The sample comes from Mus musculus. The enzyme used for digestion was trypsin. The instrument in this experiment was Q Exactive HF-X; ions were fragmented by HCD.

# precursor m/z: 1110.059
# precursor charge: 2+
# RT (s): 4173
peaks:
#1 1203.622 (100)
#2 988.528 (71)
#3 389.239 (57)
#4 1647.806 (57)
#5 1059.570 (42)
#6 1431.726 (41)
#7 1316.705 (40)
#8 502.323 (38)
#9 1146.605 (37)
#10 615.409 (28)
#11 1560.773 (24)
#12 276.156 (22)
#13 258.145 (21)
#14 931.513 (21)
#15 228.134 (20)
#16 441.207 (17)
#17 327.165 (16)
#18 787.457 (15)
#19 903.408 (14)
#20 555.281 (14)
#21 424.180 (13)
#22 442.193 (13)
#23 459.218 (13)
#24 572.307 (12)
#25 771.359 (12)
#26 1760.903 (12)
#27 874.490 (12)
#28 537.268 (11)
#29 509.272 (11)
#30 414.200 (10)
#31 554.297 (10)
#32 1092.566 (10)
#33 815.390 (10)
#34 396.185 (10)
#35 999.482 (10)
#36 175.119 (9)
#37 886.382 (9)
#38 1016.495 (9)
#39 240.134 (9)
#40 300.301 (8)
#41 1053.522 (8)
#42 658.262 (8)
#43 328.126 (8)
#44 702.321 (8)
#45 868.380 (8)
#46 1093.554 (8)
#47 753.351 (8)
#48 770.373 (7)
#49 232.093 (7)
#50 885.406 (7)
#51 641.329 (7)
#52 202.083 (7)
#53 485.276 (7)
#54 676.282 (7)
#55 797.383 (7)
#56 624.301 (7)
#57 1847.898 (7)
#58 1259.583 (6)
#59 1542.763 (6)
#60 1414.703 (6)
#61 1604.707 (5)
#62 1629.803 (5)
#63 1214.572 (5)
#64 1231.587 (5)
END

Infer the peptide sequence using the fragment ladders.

Precursor m/z 1110.059 at 2+ works out to 2218.103 Da neutral mass.

y series, read from the C-terminus, beginning at water plus a proton (19.018):
y2 276.156: +257.138 = possibly E + K, or R + T
y3 389.239: +113.083 = L/I
y4 502.323: +113.084 = L/I
y5 615.409: +113.086 = L/I
y7 787.457: +172.048 = possibly D + G
y8 874.490: +87.033 = S
y9 931.513: +57.023 = G
y10 988.528: +57.015 = G
y11 1059.570: +71.042 = A
y12 1146.605: +87.035 = S
y13 1203.622: +57.017 = G
y14 1316.705: +113.083 = L/I
y15 1431.726: +115.021 = D
y16 1560.773: +129.047 = E
y17 1647.806: +87.033 = S
y18 1760.903: +113.097 = L/I
Mass difference, last y ion to MH+: 458.21 = a stretch of undetermined residues

b fragments, read from the N-terminus, starting with one proton (1.007):
b2 228.134: +227.127 = possibly A + R, or L/I + N, or Q + V
b? 459.218: +231.084 = possibly C + Q
b? 572.307: +113.089 = L/I
b? 903.408: +331.101 = a stretch of undetermined residues
b? 1016.495: +113.087 = L/I
b? 1231.587: +215.092 = possibly N + T, or Q + S
b? 1604.707: +373.120 = a stretch of undetermined residues

Partial sequence: (227.127 Da)(231.084 Da)LSEDLGSAGGS(172.048 Da)LLL(257.138 Da). Each L may be isoleucine.

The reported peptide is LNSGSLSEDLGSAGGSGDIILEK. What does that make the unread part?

The gap of 227.127 is LN, calculated 227.127.
The gap of 231.084 is SGS, calculated 231.086.
The gap of 172.048 is GD, calculated 172.048.
The gap of 257.138 is EK, calculated 257.138.
Calculated mass 2218.096 Da; observed 2218.103 Da.

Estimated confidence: firm
Annotation:
1203.622 y13
988.528 y10
389.239 y3
1647.806 y17
1059.570 y11
1431.726 y15
1316.705 y14
502.323 y4
1146.605 y12
615.409 y5
1560.773 y16
276.156 y2
258.145 y2-H2O
931.513 y9
228.134 b2
441.207 b5-H2O
787.457 y7
903.408 b9
555.281 b6-NH3
442.193 b5-NH3
459.218 b5
572.307 b6
771.359 b8-NH3
1760.903 y18
874.490 y8
554.297 b6-H2O
886.382 b9-NH3
1016.495 b10
1053.522 y22++
770.373 b8-H2O
232.093 int. SGS
885.406 b9-H2O
641.329 b7-H2O
202.083 int. NS
1542.763 y16-H2O
1414.703 y15-NH3
1604.707 b18
1629.803 y17-H2O
1214.572 b13-NH3
1231.587 b13